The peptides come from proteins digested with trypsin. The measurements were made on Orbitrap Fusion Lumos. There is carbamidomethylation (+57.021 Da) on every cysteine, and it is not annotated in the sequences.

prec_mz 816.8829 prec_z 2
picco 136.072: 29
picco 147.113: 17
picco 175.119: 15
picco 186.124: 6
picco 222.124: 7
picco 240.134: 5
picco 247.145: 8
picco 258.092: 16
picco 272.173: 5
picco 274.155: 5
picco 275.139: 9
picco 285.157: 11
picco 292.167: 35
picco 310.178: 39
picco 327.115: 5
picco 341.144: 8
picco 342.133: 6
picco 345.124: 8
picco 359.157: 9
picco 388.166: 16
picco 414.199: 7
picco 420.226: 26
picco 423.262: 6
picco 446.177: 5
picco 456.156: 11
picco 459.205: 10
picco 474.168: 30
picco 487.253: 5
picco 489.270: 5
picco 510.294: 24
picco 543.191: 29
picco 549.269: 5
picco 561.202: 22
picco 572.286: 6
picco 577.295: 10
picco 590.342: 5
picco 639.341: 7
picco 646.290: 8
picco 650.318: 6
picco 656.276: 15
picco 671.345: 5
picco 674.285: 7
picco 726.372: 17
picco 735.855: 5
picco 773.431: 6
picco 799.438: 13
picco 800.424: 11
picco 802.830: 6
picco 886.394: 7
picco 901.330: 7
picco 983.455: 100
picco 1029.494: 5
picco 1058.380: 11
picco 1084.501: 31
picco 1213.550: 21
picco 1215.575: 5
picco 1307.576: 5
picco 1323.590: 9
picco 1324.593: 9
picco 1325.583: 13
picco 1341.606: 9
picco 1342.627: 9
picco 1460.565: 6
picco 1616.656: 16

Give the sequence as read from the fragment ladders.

Precursor m/z = 816.8829, charge = 2+, neutral mass = 1631.751 Da.

y ladder (C-terminus first), start = water + proton (19.018):
y1 147.113: +128.095 = K
y2 310.178: +163.065 = Y
y3 423.262: +113.084 = L/I
y4 510.294: +87.032 = S
y5 639.341: +129.047 = E
y6 726.372: +87.031 = S
y7 886.394: +160.022 = C(+57.02)
y8 983.455: +97.061 = P
y9 1084.501: +101.046 = T
y10 1213.550: +129.049 = E
y11 1341.606: +128.056 = Q
Last y ion to MH+: 291.15 = a gap that could be K + Y

b ions: N-terminus first, starting mass one proton (1.007):
b2 292.167: +291.160 = a gap that could be K + Y
b3 420.226: +128.059 = Q
b4 549.269: +129.043 = E
b5 650.318: +101.049 = T
b? 1323.590: +673.272 = a gap (residues unknown)
MH+ less water exceeds the last b ion by 291.16, corresponding to a gap that could be K + Y

Partial sequence: (291.160 Da)QETPCSESLYK. L is written for L/I.

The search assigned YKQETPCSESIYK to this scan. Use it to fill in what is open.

The gap of 291.160 is YK, calculated 291.158.
The whole peptide comes to 1631.750 Da, against 1631.751 measured.

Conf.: secure
Peaks accounted for:
- 147.113: y1
- 310.178: y2
- 423.262: y3
- 510.294: y4
- 639.341: y5
- 726.372: y6
- 886.394: y7
- 983.455: y8
- 1084.501: y9
- 1213.550: y10
- 1341.606: y11
- 292.167: b2
- 420.226: b3
- 549.269: b4
- 650.318: b5
- 1323.590: b11
- 274.155: b2-H2O
- 275.139: b2-NH3
- 258.092: int(PC)
- 327.115: int(PCS-H2O)
- 345.124: int(PCS)
- 359.157: int(QET)
- 474.168: int(PCSE)
- 487.253: int(KQET)
- 561.202: int(PCSES)
- 674.285: int(PCSESI)
- 1324.593: b11 13C